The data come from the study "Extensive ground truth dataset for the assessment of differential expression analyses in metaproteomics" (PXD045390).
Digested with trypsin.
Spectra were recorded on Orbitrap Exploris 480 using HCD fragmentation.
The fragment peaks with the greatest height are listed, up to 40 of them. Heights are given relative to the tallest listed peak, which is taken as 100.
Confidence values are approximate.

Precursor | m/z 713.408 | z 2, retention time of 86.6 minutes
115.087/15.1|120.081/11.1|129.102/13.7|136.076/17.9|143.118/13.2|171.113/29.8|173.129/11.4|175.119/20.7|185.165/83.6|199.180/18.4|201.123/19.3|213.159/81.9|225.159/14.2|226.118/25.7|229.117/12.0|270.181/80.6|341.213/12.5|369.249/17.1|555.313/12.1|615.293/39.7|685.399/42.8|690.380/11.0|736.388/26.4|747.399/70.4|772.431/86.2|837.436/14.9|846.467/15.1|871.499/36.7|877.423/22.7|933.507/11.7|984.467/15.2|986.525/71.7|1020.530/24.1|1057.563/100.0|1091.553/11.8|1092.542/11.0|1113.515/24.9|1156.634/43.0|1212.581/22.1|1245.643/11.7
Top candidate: GLVVADVSPNTVVR
Certainty: 0.99
Molecular formula: C62H108N18O20; Matched intensity: 48%; Precursor neutral mass: 1424.801 Da
Peak identities: 175.119 y1, 685.399 y6, 772.431 y7, 871.499 y8, 986.525 y9, 1057.563 y10, 1156.634 y11, 171.113 b2, 270.181 b3, 369.249 b4, 555.313 b6, 143.118 a2, 173.129 int. TV-28, 201.123 int. TV
Another precursor seems to contribute: LVTVEEGYPQSSVGTEIATR, 3+, precursor 712.70. Ions: 213.159 b2, 690.380 y6, 747.399 y7, 846.467 y8, 1020.530 y10, 1245.643 y12